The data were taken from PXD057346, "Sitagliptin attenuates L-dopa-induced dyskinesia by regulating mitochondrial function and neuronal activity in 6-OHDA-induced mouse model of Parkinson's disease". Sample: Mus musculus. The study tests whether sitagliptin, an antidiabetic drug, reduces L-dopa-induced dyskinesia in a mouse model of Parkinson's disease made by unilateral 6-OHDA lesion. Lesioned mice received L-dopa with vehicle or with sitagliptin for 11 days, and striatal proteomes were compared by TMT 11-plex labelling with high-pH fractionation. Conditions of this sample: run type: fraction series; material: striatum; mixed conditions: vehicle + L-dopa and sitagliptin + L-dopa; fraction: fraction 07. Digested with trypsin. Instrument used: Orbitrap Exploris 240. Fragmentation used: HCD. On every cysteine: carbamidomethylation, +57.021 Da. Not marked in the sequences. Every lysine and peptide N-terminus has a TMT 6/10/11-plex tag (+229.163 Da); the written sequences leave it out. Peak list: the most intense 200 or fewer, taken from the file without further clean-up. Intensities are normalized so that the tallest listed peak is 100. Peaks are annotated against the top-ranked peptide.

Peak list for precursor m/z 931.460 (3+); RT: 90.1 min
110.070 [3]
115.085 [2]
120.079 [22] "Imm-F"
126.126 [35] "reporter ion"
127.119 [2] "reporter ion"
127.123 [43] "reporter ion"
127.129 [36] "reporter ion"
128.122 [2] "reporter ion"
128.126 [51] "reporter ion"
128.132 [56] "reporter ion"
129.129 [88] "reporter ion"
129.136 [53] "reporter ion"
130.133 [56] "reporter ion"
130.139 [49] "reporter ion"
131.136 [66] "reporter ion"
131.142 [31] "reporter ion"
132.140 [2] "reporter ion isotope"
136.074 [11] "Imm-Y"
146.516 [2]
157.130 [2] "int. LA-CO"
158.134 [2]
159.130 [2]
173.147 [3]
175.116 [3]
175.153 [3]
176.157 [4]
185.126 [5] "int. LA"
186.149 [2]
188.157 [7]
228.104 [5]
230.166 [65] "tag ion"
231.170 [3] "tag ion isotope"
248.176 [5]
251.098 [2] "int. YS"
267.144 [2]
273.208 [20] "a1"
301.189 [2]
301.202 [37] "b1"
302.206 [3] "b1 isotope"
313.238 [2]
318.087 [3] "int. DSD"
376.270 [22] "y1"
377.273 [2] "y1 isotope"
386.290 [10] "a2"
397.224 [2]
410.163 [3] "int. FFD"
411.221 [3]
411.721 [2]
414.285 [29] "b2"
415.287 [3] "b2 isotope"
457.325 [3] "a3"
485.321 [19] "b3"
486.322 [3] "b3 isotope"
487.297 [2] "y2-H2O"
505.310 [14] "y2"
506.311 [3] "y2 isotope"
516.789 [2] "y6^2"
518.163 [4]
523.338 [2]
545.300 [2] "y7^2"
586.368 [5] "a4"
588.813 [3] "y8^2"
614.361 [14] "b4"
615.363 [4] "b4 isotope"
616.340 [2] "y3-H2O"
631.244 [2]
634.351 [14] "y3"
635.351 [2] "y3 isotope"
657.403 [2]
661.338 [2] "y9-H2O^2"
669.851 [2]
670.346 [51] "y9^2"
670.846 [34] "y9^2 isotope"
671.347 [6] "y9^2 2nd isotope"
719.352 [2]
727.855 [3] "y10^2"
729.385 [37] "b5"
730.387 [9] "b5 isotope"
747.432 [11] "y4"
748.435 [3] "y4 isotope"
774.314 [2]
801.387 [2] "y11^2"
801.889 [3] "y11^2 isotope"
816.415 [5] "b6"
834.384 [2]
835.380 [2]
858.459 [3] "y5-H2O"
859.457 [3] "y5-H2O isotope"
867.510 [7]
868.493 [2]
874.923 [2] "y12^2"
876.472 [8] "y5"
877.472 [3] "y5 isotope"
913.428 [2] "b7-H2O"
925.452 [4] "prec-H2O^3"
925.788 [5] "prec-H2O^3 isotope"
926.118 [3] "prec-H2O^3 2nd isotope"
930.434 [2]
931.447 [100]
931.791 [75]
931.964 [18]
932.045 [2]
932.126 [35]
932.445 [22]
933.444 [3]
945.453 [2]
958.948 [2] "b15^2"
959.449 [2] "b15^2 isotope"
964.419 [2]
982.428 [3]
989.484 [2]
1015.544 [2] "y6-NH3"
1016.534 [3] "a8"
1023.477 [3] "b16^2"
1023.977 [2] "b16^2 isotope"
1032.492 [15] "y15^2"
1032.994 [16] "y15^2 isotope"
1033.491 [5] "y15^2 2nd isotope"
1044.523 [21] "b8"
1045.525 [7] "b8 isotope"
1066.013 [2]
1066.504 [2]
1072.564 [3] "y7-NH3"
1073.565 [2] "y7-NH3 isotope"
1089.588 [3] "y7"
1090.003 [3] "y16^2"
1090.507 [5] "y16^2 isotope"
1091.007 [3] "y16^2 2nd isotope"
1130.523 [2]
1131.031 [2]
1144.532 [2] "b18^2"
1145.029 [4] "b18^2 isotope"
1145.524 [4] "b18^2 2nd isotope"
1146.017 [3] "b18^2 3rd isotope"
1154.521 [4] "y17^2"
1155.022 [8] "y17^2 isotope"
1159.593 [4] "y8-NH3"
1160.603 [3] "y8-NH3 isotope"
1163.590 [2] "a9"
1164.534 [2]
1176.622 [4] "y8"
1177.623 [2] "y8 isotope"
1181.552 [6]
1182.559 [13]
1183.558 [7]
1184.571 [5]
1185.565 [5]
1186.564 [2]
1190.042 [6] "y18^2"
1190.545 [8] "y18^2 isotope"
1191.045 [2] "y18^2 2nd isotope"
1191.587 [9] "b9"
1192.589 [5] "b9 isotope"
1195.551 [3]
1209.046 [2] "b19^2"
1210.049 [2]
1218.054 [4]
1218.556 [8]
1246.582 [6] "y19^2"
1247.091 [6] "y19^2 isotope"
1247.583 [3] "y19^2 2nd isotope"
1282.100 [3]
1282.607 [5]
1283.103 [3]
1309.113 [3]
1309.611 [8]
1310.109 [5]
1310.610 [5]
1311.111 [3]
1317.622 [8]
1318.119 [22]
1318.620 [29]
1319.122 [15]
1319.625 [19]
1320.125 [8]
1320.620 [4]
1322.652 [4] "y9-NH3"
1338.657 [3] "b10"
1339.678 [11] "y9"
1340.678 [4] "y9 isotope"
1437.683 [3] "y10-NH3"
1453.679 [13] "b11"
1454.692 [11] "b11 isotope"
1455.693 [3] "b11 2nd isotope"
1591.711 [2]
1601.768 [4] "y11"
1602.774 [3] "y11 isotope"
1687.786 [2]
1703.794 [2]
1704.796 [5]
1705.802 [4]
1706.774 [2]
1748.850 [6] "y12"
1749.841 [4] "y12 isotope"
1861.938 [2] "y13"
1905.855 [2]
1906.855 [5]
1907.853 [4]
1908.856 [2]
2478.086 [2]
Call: ALAEDSDIFFDYSGRELEEK
Probability: 0.99
Calculated mass: 2791.3958 Da | From protein: Cytoplasmic dynein 1 intermediate chain 1 (Dync1i1, O88485) | Taxon: Mus musculus | Measured neutral mass: 2791.358 Da | Order not shown by the fragments: none